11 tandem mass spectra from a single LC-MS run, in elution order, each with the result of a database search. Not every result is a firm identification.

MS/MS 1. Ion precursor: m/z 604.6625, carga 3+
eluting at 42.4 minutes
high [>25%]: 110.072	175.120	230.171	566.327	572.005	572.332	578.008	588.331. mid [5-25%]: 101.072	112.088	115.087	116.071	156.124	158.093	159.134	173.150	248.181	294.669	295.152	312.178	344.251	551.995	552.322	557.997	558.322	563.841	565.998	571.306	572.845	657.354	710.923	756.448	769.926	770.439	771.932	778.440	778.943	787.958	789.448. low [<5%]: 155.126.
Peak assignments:
- 175.120: y1 +R
- 312.178: y2 +H
- 588.331: b3 +[TMT6plex]-RSD
- 294.669: b3^2
- 158.093: y1-17
- 295.152: y2-17
- 563.841: y7-98^2
- 571.306: b3-17
- 657.354: b4-98
- 770.439: b5-98
- 572.005: p-98^3
- 101.072: imm(Q)
- 110.072: imm(H)
- 112.088: imm(R-17)
- 230.171: whole tag
Candidate peptides:
1. [TMT6plex]-RSDS[Phospho]IK[TMT6plex]FQHR (confidence 0.99)
Matched intensity: 52%
Species: Mus musculus
Precursor neutral mass: 1810.966 Da
Order taken from the database: R1-D3, S4-Q8

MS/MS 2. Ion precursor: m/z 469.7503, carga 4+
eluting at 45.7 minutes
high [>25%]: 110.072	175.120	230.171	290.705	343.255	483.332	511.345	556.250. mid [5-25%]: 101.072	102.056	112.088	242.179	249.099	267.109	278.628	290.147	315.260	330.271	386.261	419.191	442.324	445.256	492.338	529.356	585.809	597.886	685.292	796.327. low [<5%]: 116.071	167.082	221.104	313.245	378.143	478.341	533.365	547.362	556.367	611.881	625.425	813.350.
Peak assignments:
- 175.120: y1 +R
- 290.147: y2 +D
- 419.191: y3 +E
- 556.250: y4 +H
- 278.628: y4^2
- 685.292: y5 +E
- 813.350: y6 +Q
- 585.809: y7^2 +K[TMT6plex]
- 343.255: b1 +[TMT6plex]-I
- 442.324: b2 +V
- 796.327: y6-17
- 511.345: b3-98
- 483.332: b5-98^2
- 547.362: b6-98^2
- 611.881: b7-98^2
- 315.260: a1
- 445.256: p-98^4
- 249.099: internal-EH-18
- 267.109: internal-EH
- 101.072: imm(Q)
- 102.056: imm(E)
- 110.072: imm(H)
- 112.088: imm(R-17)
- 230.171: whole tag
Candidate peptides:
1. [TMT6plex]-IVS[Phospho]PK[TMT6plex]QEHEDR (confidence 0.99)
Matched intensity: 75%
Species: Mus musculus
Precursor neutral mass: 1874.972 Da
Order taken from the database: S3-P4

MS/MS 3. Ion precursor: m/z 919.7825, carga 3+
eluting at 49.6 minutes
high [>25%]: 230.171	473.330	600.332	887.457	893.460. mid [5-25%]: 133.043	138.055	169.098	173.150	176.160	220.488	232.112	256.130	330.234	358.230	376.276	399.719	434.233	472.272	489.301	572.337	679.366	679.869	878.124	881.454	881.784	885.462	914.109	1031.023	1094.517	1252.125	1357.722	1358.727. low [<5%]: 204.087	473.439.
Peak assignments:
- 376.276: y1 +K[TMT6plex]
- 473.330: y2 +P
- 358.230: b1 +[TMT6plex]-Q
- 472.272: b2 +N
- 600.332: b3 +Q
- 885.462: b6 +PTS
- 1357.722: y11-98
- 330.234: a1
- 572.337: a3
- 914.109: p-17^3
- 256.130: internal-SAP
- 133.043: imm(C(cam))
- 230.171: whole tag
- 1358.727: y11-98 13C
Candidate peptides:
1. [TMT6plex]-QNQPTSC[Carbamidomethyl]VSAPASSETSRS[Phospho]PK[TMT6plex] (confidence 0.60)
2. [TMT6plex]-QNQPTSC[Carbamidomethyl]VSAPASSETS[Phospho]RSPK[TMT6plex] (confidence 0.10)
3. [TMT6plex]-QNQPTSC[Carbamidomethyl]VSAPASSET[Phospho]SRSPK[TMT6plex] (confidence 0.05)
4. [TMT6plex]-QNQPTSC[Carbamidomethyl]VSAPASS[Phospho]ETSRSPK[TMT6plex] (confidence 0.05)
5. anything else (confidence 0.20)
Species: Mus musculus
Precursor neutral mass: 2756.326 Da

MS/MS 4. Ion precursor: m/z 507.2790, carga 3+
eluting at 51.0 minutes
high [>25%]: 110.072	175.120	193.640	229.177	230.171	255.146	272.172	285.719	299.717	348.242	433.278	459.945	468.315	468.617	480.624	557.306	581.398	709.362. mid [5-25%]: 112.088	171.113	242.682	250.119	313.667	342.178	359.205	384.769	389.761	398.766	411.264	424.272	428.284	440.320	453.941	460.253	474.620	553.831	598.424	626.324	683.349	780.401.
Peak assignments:
- 175.120: y1 +R
- 272.172: y2 +P
- 359.205: y3 +S
- 460.253: y4 +T
- 557.306: y5 +P
- 193.640: b1^2 +[TMT6plex]-R
- 598.424: b3 +VL
- 299.717: b3^2
- 348.242: b4^2 +P
- 398.766: b5^2 +T
- 255.146: y2-17
- 342.178: y3-17
- 626.324: y6-98
- 313.667: y6-98^2
- 468.315: b2-17
- 581.398: b3-17
- 389.761: b5-18^2
- 433.278: b6-98^2
- 474.620: p-98^3
- 411.264: internal-VLPT
- 112.088: imm(R-17)
- 230.171: whole tag
Candidate peptides:
1. [TMT6plex]-RVLPTS[Phospho]PTSPR (confidence 0.99)
Matched intensity: 55%
Species: Mus musculus
Precursor neutral mass: 1518.815 Da
Order taken from the database: V2-L3

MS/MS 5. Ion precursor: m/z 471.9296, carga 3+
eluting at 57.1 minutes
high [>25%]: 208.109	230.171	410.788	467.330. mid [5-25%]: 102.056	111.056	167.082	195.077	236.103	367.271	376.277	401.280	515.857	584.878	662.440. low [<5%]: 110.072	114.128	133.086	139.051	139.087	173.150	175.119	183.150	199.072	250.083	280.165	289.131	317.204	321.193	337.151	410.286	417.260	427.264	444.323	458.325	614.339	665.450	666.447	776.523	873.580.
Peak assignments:
- 376.277: y1 +K[TMT6plex]
- 367.271: y2^2 +K[TMT6plex]
- 410.788: y3^2 +S
- 467.330: y4^2 +L
- 515.857: y5^2 +P
- 458.325: y4-18^2
- 199.072: b2-18
- 102.056: a1
- 230.171: whole tag
Candidate peptides:
1. [Acetyl]-SSS[Phospho]PLSK[TMT6plex]K[TMT6plex] (confidence 0.50)
2. [Acetyl]-S[Phospho]SSPLSK[TMT6plex]K[TMT6plex] (confidence 0.25)
3. [Acetyl]-SS[Phospho]SPLSK[TMT6plex]K[TMT6plex] (confidence 0.25)
Species: Mus musculus
Precursor neutral mass: 1412.767 Da

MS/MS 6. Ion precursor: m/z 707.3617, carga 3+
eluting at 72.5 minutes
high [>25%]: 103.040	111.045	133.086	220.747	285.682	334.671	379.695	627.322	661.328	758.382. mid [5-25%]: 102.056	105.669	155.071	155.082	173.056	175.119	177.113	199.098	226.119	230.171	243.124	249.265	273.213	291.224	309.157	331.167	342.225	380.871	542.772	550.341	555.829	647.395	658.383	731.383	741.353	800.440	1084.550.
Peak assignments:
- 175.119: y1 +R
- 661.328: y7
- 331.167: y7^2
- 758.382: y8 +P
- 379.695: y8^2
- 1084.550: y12
- 542.772: y12^2
- 334.671: b3^2 +[TMT6plex]-TRT[Phospho]
- 741.353: y8-17
- 285.682: b3-98^2
- 342.225: b4-98^2
- 155.082: internal-PG
- 226.119: internal-PGA
- 230.171: whole tag
Candidate peptides:
1. [TMT6plex]-TRT[Phospho]LPGTPGATPPASGSSR (confidence 0.65)
2. [TMT6plex]-T[Phospho]RTLPGTPGATPPASGSSR (confidence 0.25)
Species: Mus musculus
Precursor neutral mass: 2119.063 Da

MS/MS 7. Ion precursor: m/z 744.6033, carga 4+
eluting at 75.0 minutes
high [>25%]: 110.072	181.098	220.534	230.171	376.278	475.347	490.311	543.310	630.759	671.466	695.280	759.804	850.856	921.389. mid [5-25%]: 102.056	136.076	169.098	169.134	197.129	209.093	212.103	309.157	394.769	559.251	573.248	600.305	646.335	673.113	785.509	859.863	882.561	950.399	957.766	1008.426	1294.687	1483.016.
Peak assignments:
- 376.278: y1 +K[TMT6plex]
- 475.347: y2 +V
- 671.466: y4 +PV
- 785.509: y5 +N
- 882.561: y6 +P
- 490.311: y7^2 +P
- 646.335: b4
- 921.389: b6 +C[Carbamidomethyl]D
- 1008.426: b7 +S
- 573.248: b8^2 +H
- 630.759: b9^2 +D
- 695.280: b10^2 +E
- 759.804: b11^2 +E
- 850.856: b13-98^2
- 169.134: internal-PV-28
- 197.129: internal-PV
- 212.103: internal-PN
- 309.157: internal-PPN
- 102.056: imm(E)
- 110.072: imm(H)
- 230.171: whole tag
Candidate peptides:
1. [TMT6plex]-SNSQC[Carbamidomethyl]DSHDEEIS[Phospho]PTPPNPVVK[TMT6plex] (confidence 0.65)
2. [TMT6plex]-SNSQC[Carbamidomethyl]DSHDEEISPT[Phospho]PPNPVVK[TMT6plex] (confidence 0.35)
Species: Mus musculus
Precursor neutral mass: 2974.384 Da

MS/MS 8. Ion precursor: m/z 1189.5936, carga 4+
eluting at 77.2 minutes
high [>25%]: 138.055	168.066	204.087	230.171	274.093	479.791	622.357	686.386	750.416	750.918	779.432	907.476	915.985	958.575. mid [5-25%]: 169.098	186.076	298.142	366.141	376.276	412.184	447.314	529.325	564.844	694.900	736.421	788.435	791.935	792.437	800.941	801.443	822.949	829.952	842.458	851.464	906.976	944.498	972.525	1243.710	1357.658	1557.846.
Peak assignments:
- 376.276: y1 +K[TMT6plex]
- 447.314: y2 +A
- 958.575: b5
- 479.791: b5^2
- 529.325: b6^2 +V
- 564.844: b7^2 +A
- 1243.710: b8 +D
- 622.357: b8^2
- 686.386: b9^2 +Q
- 750.416: b10^2 +Q
- 800.941: b11^2 +T
- 851.464: b12^2 +T
- 915.985: b13^2 +E
- 972.525: b14^2 +L
- 1557.846: y10-98
- 779.432: y10-98^2
- 822.949: y11-98^2
- 1357.658: y21-98^2
- 791.935: b11-18^2
- 842.458: b12-18^2
- 906.976: b13-18^2
- 907.476: b13-17^2
- 169.098: internal-PA
- 298.142: internal-PAE
- 412.184: internal-PAEN
- 230.171: whole tag
- 750.918: b10^2 13C
- 792.437: b11-18^2 13C
- 801.443: b11^2 13C
Candidate peptides:
1. [TMT6plex]-GK[TMT6plex]QADVADQQTTELPAENGETENQSPAS[Phospho]EEEK[TMT6plex]EAK[TMT6plex] (confidence 0.50)
2. [TMT6plex]-GK[TMT6plex]QADVADQQTTELPAENGETENQS[Phospho]PASEEEK[TMT6plex]EAK[TMT6plex] (confidence 0.40)
Species: Mus musculus
Precursor neutral mass: 4754.345 Da

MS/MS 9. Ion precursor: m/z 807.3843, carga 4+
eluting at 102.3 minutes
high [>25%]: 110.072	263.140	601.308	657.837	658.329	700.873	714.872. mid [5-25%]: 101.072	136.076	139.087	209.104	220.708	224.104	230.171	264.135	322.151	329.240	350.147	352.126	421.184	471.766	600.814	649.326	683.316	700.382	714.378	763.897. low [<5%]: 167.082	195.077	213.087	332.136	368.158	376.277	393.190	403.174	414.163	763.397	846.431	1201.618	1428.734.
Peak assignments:
- 263.140: y2 +PF
- 683.316: y6
- 329.240: b1 +[TMT6plex]-V
- 600.814: b10^2
- 657.837: b11^2 +N
- 714.378: b12^2 +L
- 649.326: b11-17^2
- 350.147: internal-PDH
- 414.163: internal-PGSGD
- 421.184: internal-PDHA
- 101.072: imm(Q)
- 110.072: imm(H)
- 230.171: whole tag
Candidate peptides:
1. [TMT6plex]-VVGGRENGSDNLPPS[Phospho]PGSGDQTLPDHAPF (confidence 0.35)
2. [TMT6plex]-VVGGRENGSDNLPPSPGS[Phospho]GDQTLPDHAPF (confidence 0.10)
3. [TMT6plex]-VVGGRENGSDNLPPSPGSGDQT[Phospho]LPDHAPF (confidence 0.10)
4. anything else (confidence 0.45)
Precursor neutral mass: 3225.508 Da

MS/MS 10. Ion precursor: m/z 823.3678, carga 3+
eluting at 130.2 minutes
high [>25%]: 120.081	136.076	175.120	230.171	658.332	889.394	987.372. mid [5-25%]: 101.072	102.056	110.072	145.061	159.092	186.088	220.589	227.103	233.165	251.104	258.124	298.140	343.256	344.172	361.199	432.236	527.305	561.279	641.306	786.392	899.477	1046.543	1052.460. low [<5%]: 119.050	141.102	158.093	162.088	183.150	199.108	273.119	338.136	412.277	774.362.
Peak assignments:
- 175.120: y1 +R
- 361.199: y2 +W
- 432.236: y3 +A
- 561.279: y4 +E
- 658.332: y5 +P
- 786.392: y6 +Q
- 899.477: y7 +L
- 1046.543: y8 +F
- 343.256: b1 +[TMT6plex]-L
- 987.372: b6
- 158.093: y1-17
- 344.172: y2-17
- 641.306: y5-17
- 412.277: b2-98
- 527.305: b3-98
- 774.362: b5-98
- 889.394: b6-98
- 1052.460: b7-98
- 145.061: internal-SG
- 186.088: internal-GQ
- 199.108: internal-PE-28
- 227.103: internal-PE
- 251.104: internal-YS
- 258.124: internal-AW
- 273.119: internal-SGQ
- 298.140: internal-PEA
- 101.072: imm(Q)
- 102.056: imm(E)
- 120.081: imm(F)
- 136.076: imm(Y)
- 159.092: imm(W)
- 230.171: whole tag
Candidate peptides:
1. [TMT6plex]-LS[Phospho]DC[Carbamidomethyl]SDYSGQFLQPEAWR (confidence 0.85)
2. [TMT6plex]-LSDC[Carbamidomethyl]S[Phospho]DYSGQFLQPEAWR (confidence 0.10)
Matched intensity: 94%
Species: Mus musculus
Precursor neutral mass: 2467.082 Da
Order taken from the database: S2-D6, Y7-Q10

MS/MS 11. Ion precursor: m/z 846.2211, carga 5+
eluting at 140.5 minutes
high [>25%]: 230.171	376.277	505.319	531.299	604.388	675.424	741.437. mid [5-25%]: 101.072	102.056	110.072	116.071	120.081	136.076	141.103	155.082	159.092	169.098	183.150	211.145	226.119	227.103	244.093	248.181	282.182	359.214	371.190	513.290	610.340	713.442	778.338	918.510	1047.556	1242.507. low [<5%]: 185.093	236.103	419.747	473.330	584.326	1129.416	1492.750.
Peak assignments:
- 376.277: y1 +K[TMT6plex]
- 505.319: y2 +E
- 604.388: y3 +V
- 675.424: y4 +A
- 918.510: y7 +GGE
- 1047.556: y8 +E
- 1492.750: y12
- 359.214: b1 +[TMT6plex]-E
- 531.299: b3 +AT
- 741.437: b5 +PL
- 513.290: b3-18
- 610.340: b4-18
- 713.442: a5
- 141.103: internal-PA-28
- 155.082: internal-GP
- 169.098: internal-PA
- 183.150: internal-PL-28
- 185.093: internal-PS
- 211.145: internal-PL
- 227.103: internal-PE
- 244.093: internal-EN
- 282.182: internal-LPA
- 102.056: imm(E)
- 159.092: imm(W)
- 230.171: whole tag
Candidate peptides:
1. [TMT6plex]-EATPLPPPENSSS[Phospho]PSSLPALGPLWTTNEEGGEAVEK[TMT6plex] (confidence 0.45)
2. [TMT6plex]-EATPLPPPENS[Phospho]SSPSSLPALGPLWTTNEEGGEAVEK[TMT6plex] (confidence 0.10)
3. [TMT6plex]-EATPLPPPENSS[Phospho]SPSSLPALGPLWTTNEEGGEAVEK[TMT6plex] (confidence 0.10)
4. [TMT6plex]-EATPLPPPENSSSPSS[Phospho]LPALGPLWTTNEEGGEAVEK[TMT6plex] (confidence 0.10)
5. anything else (confidence 0.25)
Precursor neutral mass: 4226.069 Da

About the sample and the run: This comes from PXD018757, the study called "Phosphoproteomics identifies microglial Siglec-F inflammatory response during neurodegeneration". Biological source: Mus musculus. Sample conditions: method: TMT labelled, phosphopeptide enrichment, LC-MS/MS. Digestion of the proteins employed trypsin. Fragmented by HCD.